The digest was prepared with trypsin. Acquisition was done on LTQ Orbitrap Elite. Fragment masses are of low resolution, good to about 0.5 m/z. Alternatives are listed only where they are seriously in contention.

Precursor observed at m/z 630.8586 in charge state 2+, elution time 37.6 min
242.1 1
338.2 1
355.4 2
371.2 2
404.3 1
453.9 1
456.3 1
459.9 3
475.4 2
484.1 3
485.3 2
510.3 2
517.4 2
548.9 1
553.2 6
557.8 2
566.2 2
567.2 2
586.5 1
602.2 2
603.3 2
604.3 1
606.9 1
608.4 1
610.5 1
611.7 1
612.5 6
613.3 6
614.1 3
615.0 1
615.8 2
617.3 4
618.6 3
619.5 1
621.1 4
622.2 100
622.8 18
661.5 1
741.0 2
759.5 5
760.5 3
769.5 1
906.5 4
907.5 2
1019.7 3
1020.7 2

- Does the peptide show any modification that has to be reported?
  No modifications to list.

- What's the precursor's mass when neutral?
  Evaluating 2 × (m/z − 1.00728) gives 1259.703 Da.

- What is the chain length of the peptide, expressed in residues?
  Length: 11 residues.

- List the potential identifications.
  {"QLLFFHAGSLK": "99%"}

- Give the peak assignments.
  612.5 is y6 | 759.5 is y7 | 906.5 is y8 | 1019.7 is y9 | 355.4 is b3 | 622.2 is p-H2O²⁺ | 907.5 is y8 13C | 1020.7 is y9 13C

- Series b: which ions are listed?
  b3.

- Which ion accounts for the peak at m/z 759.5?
  The m/z 759.5 peak is y7, meaning the last 7 residues (FHAGSLK), charge 1+.

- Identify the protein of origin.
  Uncharacterized protein (Tb07.13M20.300, Q57YB5), residues 473 to 483.

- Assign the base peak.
  The peak at m/z 622.2 is p-H2O²⁺: the whole peptide after loss of water.